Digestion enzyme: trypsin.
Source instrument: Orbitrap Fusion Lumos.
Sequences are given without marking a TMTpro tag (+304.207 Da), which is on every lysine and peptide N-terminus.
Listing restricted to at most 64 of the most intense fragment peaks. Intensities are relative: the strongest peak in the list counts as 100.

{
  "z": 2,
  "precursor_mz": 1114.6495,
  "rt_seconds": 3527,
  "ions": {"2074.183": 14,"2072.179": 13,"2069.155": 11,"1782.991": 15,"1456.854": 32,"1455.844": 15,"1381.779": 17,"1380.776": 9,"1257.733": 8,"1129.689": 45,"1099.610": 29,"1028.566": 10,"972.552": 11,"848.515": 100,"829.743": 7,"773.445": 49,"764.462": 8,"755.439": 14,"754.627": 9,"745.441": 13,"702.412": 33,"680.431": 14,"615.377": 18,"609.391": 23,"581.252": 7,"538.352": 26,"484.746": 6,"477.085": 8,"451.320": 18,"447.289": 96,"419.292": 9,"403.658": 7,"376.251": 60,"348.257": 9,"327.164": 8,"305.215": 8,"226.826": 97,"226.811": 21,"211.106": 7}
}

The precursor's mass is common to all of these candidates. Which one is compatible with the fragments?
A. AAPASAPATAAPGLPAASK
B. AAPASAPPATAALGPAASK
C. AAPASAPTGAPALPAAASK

C
Count the b and y ions that match: 10 for A, 10 for B and 16 for C.

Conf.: very strong, 99%
Fragment annotation: 305.22 = whole tag, 327.16 = int. APAS, 348.26 = a1, 376.25 = b1, 419.29 = a2, 447.29 = b2, 451.32 = y1, 538.35 = y2, 609.39 = y3, 615.38 = b4, 680.43 = y4, 702.41 = b5, 755.44 = b6-H2O, 773.45 = b6, 848.52 = y6, 1028.57 = b9, 1099.61 = b10, 1129.69 = y9, 1257.73 = y11, 1380.78 = b13, 1455.84 = y13